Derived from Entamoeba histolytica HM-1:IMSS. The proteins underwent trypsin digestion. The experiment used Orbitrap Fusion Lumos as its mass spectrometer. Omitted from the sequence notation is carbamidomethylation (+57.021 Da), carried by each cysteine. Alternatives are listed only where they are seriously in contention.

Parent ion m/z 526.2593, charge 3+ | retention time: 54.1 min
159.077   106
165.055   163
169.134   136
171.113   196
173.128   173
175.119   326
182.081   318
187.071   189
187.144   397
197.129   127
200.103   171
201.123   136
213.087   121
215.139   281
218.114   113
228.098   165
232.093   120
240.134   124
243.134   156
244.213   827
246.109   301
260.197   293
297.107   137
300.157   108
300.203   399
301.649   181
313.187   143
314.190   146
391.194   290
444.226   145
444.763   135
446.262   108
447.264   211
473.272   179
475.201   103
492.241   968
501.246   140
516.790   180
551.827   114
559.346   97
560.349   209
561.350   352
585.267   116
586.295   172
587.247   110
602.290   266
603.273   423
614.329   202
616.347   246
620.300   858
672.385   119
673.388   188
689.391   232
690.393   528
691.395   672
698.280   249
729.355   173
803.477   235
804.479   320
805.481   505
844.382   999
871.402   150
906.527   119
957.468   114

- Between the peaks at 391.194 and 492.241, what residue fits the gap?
  Spacing 101.047 -> threonine (T), residue mass 101.048.

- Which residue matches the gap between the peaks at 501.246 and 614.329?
  The peaks are 113.083 apart, matching leucine or isoleucine (L/I) with residue mass 113.084.

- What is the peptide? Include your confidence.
  KEWGLDDIQTSER
How sure: 99%
Also possible: n/a

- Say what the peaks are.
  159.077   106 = unknown
165.055   163 = unknown
169.134   136 = unknown
171.113   196 = unknown
173.128   173 = unknown
175.119   326 = y(1)
182.081   318 = unknown
187.071   189 = unknown
187.144   397 = unknown
197.129   127 = unknown
200.103   171 = unknown
201.123   136 = unknown
213.087   121 = unknown
215.139   281 = unknown
218.114   113 = unknown
228.098   165 = unknown
232.093   120 = unknown
240.134   124 = b(2)-H2O
243.134   156 = unknown
244.213   827 = unknown
246.109   301 = unknown
260.197   293 = unknown
297.107   137 = unknown
300.157   108 = unknown
300.203   399 = unknown
301.649   181 = y(5)-H2O++
313.187   143 = unknown
314.190   146 = unknown
391.194   290 = y(3)
444.226   145 = b(3)
444.763   135 = unknown
446.262   108 = unknown
447.264   211 = unknown
473.272   179 = unknown
475.201   103 = unknown
492.241   968 = y(4)
501.246   140 = b(4)
516.790   180 = unknown
551.827   114 = unknown
559.346   97 = unknown
560.349   209 = unknown
561.350   352 = unknown
585.267   116 = unknown
586.295   172 = unknown
587.247   110 = unknown
602.290   266 = y(5)-H2O
603.273   423 = y(5)-NH3
614.329   202 = b(5)
616.347   246 = unknown
620.300   858 = y(5)
672.385   119 = unknown
673.388   188 = unknown
689.391   232 = unknown
690.393   528 = unknown
691.395   672 = unknown
698.280   249 = unknown
729.355   173 = b(6)
803.477   235 = unknown
804.479   320 = unknown
805.481   505 = unknown
844.382   999 = b(7)
871.402   150 = unknown
906.527   119 = unknown
957.468   114 = b(8)

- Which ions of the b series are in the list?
  b3, b4, b5, b6, b7 and b8.

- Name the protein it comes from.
  Uncharacterized protein (EHI_178650, C4LUS9), residues 204 to 216.